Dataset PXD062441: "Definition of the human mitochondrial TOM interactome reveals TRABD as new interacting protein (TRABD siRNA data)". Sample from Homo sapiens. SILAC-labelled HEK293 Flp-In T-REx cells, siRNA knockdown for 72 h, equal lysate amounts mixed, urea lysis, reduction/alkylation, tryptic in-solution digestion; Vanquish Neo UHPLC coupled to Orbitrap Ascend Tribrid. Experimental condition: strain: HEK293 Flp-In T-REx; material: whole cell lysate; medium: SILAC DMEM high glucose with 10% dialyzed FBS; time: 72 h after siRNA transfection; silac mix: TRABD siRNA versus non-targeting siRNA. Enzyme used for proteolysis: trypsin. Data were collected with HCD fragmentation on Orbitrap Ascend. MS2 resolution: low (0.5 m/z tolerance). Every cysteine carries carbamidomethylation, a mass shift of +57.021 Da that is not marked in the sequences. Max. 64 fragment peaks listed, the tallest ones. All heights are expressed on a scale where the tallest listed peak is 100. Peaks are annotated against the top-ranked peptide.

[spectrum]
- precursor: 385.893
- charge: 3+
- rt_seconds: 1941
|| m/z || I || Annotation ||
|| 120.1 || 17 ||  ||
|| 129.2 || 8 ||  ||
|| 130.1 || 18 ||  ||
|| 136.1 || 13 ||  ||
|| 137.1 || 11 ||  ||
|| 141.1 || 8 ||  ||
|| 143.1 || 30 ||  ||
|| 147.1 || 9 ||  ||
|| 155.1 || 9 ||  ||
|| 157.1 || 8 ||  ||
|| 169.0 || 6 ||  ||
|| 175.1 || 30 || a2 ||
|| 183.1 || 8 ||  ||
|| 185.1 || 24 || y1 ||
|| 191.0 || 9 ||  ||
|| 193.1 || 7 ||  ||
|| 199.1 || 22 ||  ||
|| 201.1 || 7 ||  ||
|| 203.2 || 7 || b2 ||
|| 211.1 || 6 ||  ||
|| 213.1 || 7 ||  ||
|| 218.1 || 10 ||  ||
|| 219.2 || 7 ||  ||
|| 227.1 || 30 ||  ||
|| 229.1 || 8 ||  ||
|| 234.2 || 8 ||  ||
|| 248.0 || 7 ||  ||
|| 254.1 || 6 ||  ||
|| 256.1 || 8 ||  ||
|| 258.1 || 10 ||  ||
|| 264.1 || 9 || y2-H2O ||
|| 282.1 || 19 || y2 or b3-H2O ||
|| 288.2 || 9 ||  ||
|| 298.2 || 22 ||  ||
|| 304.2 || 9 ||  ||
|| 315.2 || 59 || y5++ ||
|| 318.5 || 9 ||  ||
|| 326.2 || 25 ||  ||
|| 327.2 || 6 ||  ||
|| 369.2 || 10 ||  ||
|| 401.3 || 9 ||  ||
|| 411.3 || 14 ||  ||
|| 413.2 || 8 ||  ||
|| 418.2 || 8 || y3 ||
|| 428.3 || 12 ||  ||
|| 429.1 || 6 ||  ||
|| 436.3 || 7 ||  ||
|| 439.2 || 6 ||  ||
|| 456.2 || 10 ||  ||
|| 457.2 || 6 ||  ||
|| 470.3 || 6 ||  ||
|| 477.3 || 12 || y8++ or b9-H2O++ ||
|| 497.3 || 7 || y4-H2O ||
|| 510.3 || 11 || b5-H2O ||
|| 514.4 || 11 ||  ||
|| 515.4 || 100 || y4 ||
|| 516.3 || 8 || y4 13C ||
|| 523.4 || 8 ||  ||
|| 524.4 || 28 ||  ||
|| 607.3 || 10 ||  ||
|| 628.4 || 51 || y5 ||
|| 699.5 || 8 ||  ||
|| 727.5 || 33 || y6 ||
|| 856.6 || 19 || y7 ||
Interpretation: MAPEVLPK(+8)PR(+10)
Certainty: firm
Modifications: a heavy SILAC label on K8 and a heavy SILAC label on R10; Formula: C39[13C]12H88N8[15N]6O13S; Bond coverage: 7 of 9; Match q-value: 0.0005; From protein: Cytochrome c oxidase subunit 6C (COX6C, P09669); Protein positions: 1-10; Taxon: Homo sapiens; Precursor neutral mass: 1154.657 Da; Order taken from the database: M1-A2, K8-P9